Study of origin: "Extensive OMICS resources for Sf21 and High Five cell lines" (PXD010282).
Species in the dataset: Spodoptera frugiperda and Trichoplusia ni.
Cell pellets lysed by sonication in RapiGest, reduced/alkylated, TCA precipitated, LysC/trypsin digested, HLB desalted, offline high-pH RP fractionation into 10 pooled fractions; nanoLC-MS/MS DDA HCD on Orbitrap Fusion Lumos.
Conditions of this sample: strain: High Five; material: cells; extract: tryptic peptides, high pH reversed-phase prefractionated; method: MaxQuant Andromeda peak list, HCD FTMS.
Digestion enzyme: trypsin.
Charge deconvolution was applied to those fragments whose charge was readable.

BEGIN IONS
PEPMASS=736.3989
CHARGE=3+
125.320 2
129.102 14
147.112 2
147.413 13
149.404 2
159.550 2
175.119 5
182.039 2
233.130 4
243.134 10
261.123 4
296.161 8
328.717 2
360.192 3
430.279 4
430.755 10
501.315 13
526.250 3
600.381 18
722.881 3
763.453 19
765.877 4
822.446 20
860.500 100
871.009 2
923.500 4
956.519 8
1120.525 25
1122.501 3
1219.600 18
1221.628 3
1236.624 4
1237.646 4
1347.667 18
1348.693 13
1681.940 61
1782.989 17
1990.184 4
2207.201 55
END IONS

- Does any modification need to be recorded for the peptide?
  Yes. Modification list: cyclisation to pyroglutamate on the N-terminus.

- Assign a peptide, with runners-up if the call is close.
  [-17.0265]-QALETPDRPEVKPYVAGVVR
Confidence in the match: secure

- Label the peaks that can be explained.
  y1 = 175.119, int. PY-28 = 233.130, int. LE = 243.134, int. PY = 261.123, b3 = 296.161, int. PYV = 360.192, y4 = 430.279, y8^2 = 430.755, y5 = 501.315, b5 = 526.250, y6 = 600.381, b13^2 = 722.881, y7 = 763.453, y8 = 860.500, y17^2 = 956.519, b10 = 1120.525, b11 = 1219.600, y15 = 1681.940, y16 = 1782.989